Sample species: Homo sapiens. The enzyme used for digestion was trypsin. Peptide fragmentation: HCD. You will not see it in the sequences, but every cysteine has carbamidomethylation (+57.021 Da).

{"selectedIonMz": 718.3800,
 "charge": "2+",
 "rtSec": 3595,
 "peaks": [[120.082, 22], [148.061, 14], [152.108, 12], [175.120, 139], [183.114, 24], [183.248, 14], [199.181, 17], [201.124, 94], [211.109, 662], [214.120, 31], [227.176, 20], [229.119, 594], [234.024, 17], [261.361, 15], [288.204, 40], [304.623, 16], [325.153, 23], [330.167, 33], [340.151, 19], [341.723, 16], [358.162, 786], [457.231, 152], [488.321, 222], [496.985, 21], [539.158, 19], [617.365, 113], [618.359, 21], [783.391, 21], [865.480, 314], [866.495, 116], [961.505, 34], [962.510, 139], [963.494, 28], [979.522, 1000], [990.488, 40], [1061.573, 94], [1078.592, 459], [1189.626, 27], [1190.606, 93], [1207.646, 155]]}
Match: [Acetyl]-SVEVNFTESLLR
Assignment confidence: high
Other possibilities: nothing close
Formula: C63H102N16O22
Intensity explained: 90%
Backbone bonds with an ion: 8 of 11
Source protein: Programmed cell death protein 10 (PDCD10, Q9BUL8)
Residues: 71-82
Annotated peaks: Imm-F (120.08) | y1 (175.12) | int LL-CO (199.18) | a2 (201.12) | b2-H2O (211.11) | int VN (214.12) | int LL (227.18) | b2 (229.12) | y2 (288.20) | a3 (330.17) | b3-H2O (340.15) | b3 (358.16) | b4 (457.23) | y4 (488.32) | y5 (617.37) | y7 (865.48) | y8-H2O (961.51) | y8 (979.52) | y9-NH3 (1061.57) | y9 (1078.59) | y10-H2O (1189.63) | y10-NH3 (1190.61) | y10 (1207.65)